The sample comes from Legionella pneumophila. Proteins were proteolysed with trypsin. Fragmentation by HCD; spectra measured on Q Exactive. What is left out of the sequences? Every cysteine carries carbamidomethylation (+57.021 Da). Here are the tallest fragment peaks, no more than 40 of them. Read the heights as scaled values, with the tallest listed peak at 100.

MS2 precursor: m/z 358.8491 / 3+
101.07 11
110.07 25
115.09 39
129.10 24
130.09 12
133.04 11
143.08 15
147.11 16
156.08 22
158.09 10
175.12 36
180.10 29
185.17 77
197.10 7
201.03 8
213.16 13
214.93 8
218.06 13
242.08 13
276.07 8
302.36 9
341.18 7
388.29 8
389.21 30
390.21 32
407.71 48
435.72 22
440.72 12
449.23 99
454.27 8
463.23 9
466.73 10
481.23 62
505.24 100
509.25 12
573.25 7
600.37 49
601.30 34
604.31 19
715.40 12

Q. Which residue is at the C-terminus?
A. It is lysine (K).

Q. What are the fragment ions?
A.
147.11  y1+ +K
388.29  y3+ +KL
600.37  y5+ +PD
715.40  y6+ +D
466.73  y8++ +GC
143.08  b2+ +AA
129.10  y1-H2O+
130.09  y1-NH3+
115.09  a2+
133.04  imm(C(cam))

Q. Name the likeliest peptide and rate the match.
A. AAGCDPDKLK
Confidence: very strong, 99%